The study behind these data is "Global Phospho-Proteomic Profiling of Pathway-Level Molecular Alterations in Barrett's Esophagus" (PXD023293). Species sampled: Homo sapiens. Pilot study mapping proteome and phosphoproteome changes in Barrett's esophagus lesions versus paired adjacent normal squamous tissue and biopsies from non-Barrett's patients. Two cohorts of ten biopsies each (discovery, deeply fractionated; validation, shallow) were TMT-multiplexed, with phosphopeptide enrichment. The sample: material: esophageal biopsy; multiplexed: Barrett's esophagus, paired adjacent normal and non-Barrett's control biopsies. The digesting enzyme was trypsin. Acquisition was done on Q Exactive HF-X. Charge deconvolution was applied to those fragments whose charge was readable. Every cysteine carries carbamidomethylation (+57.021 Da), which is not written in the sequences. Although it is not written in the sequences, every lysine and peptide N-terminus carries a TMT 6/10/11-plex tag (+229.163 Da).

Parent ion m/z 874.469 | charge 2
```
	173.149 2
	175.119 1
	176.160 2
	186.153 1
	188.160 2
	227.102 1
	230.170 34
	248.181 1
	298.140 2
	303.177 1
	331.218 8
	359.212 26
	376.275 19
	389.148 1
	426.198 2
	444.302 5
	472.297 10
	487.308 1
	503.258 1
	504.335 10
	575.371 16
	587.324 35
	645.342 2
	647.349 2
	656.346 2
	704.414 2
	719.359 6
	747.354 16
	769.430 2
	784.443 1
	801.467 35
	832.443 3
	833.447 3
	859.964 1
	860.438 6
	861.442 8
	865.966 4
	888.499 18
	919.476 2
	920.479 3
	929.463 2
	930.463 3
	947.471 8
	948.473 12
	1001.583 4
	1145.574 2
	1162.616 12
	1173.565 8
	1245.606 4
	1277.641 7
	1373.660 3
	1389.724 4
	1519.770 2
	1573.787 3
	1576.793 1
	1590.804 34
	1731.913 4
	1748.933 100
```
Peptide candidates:
- EIDCLSPEAQK (prob. 0.99)
PTMs: only the fixed ones
Elemental formula: C69[13C]8H128N16[15N]2O25S
Calculated monoisotopic mass: 1746.9228 Da
Bonds covered: 10 of 10
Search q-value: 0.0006
Organism: Homo sapiens
Measured neutral mass: 1746.923 Da
Stretches of unproven order: none
Peak labels: 227.102 -> internal-PE; 230.170 -> whole tag; 298.140 -> internal-PEA; 331.218 -> a1; 359.212 -> b1; 376.275 -> y1; 389.148 -> internal-IDC; 426.198 -> internal-PEAQ; 444.302 -> a2; 472.297 -> b2; 487.308 -> y2-NH3; 504.335 -> y2; 575.371 -> y3; 587.324 -> b3; 704.414 -> y4; 719.359 -> a4; 747.354 -> b4; 784.443 -> y5-NH3; 801.467 -> y5; 832.443 -> a5; 860.438 -> b5; 888.499 -> y6; 919.476 -> a6; 929.463 -> b6-H2O; 947.471 -> b6; 1001.583 -> y7; 1145.574 -> a8; 1173.565 -> b8; 1389.724 -> y10